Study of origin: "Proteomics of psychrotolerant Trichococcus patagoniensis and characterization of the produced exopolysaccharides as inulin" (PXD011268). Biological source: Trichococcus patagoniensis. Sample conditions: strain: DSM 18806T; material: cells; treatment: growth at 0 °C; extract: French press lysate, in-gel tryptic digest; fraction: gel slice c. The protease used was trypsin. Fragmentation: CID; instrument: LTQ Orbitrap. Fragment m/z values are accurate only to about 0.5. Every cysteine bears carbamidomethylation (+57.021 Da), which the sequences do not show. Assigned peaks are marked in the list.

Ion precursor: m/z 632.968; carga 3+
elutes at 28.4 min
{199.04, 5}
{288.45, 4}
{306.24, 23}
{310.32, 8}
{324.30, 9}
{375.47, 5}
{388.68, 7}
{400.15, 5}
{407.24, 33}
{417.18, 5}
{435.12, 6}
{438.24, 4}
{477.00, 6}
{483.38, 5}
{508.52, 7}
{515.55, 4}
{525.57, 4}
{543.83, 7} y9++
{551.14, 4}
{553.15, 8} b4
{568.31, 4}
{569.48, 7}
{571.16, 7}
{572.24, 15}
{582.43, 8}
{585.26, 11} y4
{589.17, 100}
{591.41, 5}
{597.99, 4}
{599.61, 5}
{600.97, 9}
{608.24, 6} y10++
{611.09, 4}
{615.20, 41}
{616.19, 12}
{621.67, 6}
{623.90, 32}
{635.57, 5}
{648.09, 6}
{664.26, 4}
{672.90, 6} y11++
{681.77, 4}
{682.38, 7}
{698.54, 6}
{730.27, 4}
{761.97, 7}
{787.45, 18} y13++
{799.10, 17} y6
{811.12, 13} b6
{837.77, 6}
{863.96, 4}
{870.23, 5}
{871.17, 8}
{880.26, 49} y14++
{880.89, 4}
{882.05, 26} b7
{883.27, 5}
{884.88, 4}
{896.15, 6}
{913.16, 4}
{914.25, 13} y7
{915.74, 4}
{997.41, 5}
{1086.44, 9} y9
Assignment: HWNDEEATDTLFYKK
Estimated probability: 99%
Elemental formula: C86H121N21O28 | Monoisotopic mass: 1895.8690 Da | Bonds covered: 9 of 14 | Protein match: 3-isopropylmalate dehydrogenase (leuB, A0A2T5IAW4) | Protein positions: 145-159 | Precursor neutral mass: 1895.882 Da | Residues the ladder does not order: N3-D4, T10-L11, F12-K15